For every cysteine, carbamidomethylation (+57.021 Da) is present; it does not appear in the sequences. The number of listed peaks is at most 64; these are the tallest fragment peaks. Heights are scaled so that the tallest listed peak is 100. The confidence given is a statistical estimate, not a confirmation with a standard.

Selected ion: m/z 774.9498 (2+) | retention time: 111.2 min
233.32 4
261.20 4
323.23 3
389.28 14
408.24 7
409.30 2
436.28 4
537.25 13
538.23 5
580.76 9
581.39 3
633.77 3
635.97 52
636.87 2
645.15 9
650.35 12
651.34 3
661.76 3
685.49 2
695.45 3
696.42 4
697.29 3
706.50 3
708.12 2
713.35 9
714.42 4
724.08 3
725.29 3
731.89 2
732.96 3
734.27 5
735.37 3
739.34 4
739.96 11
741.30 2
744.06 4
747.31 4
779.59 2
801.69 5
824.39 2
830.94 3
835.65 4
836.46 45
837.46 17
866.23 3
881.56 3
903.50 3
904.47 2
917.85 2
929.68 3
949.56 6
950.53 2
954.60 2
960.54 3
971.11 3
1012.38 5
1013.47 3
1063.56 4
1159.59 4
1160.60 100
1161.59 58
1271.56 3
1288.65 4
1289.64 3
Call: FIQPNIGELPTALK[Label:13C(6)15N(2)] (almost certain)
PTMs: a heavy SILAC label on K14
Chemical formula: C66[13C]6H117N15[15N]2O20
Monoisotopic mass: 1547.8803 Da
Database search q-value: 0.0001
Source protein: Cytoskeleton-associated protein 5 (CKAP5, Q14008)
Observed mass: 1547.885 Da
Identified fragments: 537.25 -> y5 | 650.35 -> y6 | 836.46 -> y8 | 949.56 -> y9 | 1063.56 -> y10 | 1160.60 -> y11 | 580.76 -> y11^2+ | 1288.65 -> y12 | 645.15 -> y12^2+ | 261.20 -> b2 | 389.28 -> b3 | 713.35 -> b6 | 635.97 -> y12-18^2+ | 695.45 -> b6-18 | 696.42 -> b6-17 | 538.23 -> y5 isotope | 651.34 -> y6 isotope | 714.42 -> b6 isotope | 837.46 -> y8 isotope | 950.53 -> y9 isotope | 1161.59 -> y11 isotope | 1289.64 -> y12 isotope

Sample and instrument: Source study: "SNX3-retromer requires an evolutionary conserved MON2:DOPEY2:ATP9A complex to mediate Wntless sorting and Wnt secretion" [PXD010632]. The sample was taken from Homo sapiens. The sample: strain: RPE-1; material: cell lysate; extract: GFP nanotrap immunoprecipitation; silac channels: GFP (light), GFP-SNX3 (medium), GFP-SNX12 (heavy). The proteins were cleaved with trypsin. Note that the data were acquired on LTQ Orbitrap Velos with CID fragmentation. MS2 resolution: low (0.5 m/z tolerance).